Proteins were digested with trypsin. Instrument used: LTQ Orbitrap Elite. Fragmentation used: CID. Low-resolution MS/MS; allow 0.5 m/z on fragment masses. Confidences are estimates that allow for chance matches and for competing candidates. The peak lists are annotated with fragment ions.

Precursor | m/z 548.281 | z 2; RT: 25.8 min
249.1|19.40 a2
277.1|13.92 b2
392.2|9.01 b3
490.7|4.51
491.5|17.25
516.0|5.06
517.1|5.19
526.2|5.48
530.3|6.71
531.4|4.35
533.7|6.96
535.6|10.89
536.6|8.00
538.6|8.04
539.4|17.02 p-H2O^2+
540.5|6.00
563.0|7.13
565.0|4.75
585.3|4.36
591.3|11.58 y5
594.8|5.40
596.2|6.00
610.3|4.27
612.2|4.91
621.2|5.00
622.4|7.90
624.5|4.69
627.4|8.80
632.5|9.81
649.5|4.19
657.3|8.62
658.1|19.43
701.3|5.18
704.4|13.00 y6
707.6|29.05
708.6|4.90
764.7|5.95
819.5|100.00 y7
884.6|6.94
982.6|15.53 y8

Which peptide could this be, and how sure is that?
IYDLDELSK, probability 0.98

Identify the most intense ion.
m/z 819.5 is labelled y7, which refers to the last 7 residues (DLDELSK), charge 1+.

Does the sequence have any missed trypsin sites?
There are none.